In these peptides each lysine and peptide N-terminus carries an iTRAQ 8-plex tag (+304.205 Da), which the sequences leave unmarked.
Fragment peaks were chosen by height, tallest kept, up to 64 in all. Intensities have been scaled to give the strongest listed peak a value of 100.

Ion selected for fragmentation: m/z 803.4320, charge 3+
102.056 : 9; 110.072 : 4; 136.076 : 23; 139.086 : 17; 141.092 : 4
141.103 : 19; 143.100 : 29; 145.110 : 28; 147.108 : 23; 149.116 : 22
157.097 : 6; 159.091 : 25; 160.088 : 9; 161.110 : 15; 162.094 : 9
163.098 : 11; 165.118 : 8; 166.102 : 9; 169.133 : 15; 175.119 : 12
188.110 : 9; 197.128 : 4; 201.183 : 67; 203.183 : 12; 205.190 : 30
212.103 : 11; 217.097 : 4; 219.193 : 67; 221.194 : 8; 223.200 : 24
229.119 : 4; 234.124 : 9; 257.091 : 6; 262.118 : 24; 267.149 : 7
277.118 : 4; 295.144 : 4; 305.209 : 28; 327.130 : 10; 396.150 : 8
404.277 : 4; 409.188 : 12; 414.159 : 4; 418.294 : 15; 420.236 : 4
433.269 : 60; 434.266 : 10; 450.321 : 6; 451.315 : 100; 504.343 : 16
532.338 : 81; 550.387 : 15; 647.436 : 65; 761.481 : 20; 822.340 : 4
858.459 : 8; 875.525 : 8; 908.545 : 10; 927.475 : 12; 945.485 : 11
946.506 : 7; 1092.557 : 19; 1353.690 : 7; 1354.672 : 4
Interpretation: QVPNDSFFNFFNPVK
Est. probability: 99%
Competing matches: -
Molecular formula: C100[13C]14H166N26[15N]2O29
Error: -1.8 ppm
Backbone bonds with an ion: 10 of 14
Neutral mass: 2407.274 Da
Residues whose order the peaks leave open: P3-D5, F8-F10
Peak identities: {"y1": 451.315, "y2": 550.387, "y3": 647.436, "y4": 761.481, "y5": 908.545, "b1": 433.269, "b2": 532.338, "b5": 858.459, "b6": 945.485, "b7": 1092.557, "b6-H2O": 927.475, "a2": 504.343, "int(PND)": 327.130, "int(FFN)": 409.188, "int(PNDS)": 414.159, "whole tag": 305.209}

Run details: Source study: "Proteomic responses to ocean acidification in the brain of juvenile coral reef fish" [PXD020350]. This sample is of Acanthochromis polyacanthus origin. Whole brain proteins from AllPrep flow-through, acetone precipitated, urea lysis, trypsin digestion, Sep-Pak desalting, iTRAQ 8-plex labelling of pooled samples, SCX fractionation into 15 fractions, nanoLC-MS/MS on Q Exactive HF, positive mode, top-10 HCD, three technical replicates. Sample details: material: whole brain; time: juvenile, 5 weeks old; extract: protein, tryptic peptides, SCX fractionated; mixed channels: control and elevated CO2 (short-term, long-term, inter-generational) for sensitive and tolerant parental phenotypes. Protease used: trypsin. Instrument = Q Exactive HF.